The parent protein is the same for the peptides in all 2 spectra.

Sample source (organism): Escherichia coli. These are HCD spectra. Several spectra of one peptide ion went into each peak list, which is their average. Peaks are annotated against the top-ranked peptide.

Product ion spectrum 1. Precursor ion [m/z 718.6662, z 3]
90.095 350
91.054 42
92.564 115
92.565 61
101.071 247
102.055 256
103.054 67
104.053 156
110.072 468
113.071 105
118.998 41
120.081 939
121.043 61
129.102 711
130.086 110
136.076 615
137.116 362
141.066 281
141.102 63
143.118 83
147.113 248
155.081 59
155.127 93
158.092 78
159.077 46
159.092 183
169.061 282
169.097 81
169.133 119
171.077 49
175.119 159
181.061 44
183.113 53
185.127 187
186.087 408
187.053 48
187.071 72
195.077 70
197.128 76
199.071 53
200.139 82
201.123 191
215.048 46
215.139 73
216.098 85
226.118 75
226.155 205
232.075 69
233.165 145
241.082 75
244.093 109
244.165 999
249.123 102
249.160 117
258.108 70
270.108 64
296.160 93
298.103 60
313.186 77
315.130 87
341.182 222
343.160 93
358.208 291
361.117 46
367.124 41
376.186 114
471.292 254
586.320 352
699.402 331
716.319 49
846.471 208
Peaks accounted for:
ion	m/z
y1 +K	147.113
y2 +P	244.165
y3 +N	358.208
y4 +L	471.292
y5 +D	586.320
y6 +I	699.402
y7 +F	846.471
b2 +AN	186.087
b3 +E	315.130
b7	716.319
y1-H2O	129.102
y1-NH3	130.086
y2-H2O	226.155
y3-NH3	341.182
b2-NH3	169.061
b3-NH3	298.103
a2	158.092
internal-SA-H2O	141.066
internal-SA	159.077
internal-AK	200.139
internal-NE-CO	216.098
internal-CQ	232.075
internal-NE	244.093
internal-QE	258.108
internal-DLN	343.160
internal-CQE	361.117
internal-FID	376.186
imm(Q)	101.071
imm(E)	102.055
imm(M)	104.053
imm(F)	120.081
Top candidate: ANESAKDMTCQEFIDLNPK, confident

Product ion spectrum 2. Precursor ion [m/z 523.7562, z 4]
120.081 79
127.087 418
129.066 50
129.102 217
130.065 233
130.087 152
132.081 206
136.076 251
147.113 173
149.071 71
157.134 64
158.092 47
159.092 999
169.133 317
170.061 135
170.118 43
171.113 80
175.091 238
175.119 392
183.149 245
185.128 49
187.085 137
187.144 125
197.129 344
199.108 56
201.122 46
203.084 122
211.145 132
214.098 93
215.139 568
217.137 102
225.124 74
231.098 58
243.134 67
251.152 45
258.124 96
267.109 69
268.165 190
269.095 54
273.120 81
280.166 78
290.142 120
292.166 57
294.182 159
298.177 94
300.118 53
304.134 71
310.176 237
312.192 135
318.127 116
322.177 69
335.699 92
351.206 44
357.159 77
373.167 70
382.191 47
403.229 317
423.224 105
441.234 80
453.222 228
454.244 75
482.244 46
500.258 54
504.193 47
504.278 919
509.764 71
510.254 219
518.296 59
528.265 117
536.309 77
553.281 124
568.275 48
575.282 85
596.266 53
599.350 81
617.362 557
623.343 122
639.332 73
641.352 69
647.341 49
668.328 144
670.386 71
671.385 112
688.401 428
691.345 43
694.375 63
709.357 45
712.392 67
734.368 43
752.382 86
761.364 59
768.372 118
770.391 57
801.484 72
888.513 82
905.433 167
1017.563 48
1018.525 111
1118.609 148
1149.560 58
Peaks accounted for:
ion	m/z
y1 +K	147.113
y2 +Y	310.176
y5 +ETV	639.332
y6 +E	768.372
y7 +H	905.433
y7++	453.222
y8 +L	1018.525
y8++	509.764
y9 +M	1149.560
y9++	575.282
y10++ +W	668.328
y11++ +W	761.364
b2 +AM	203.084
b3 +T	304.134
b5 +PV	500.258
y1-H2O	129.102
y1-NH3	130.087
y2-H2O	292.166
b5-H2O	482.244
b6-H2O	553.281
a2	175.091
internal-PVA	268.165
internal-TPV-H2O	280.166
internal-TPV	298.177
internal-MLH	382.191
internal-PVAW	454.244
internal-WMLH	568.275
imm(Y)	136.076
imm(W)	159.092
Top candidate: AMTPVAWWMLHEETVYK, confident

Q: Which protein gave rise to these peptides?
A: Acid stress chaperone HdeB (hdeB, P0AET2).

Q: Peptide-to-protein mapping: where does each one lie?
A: ANESAKDMTCQEFIDLNPK (30-48), AMTPVAWWMLHEETVYK (49-65).

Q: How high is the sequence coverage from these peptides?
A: The sequence coverage is 36 of 108 residues, equal to 33%.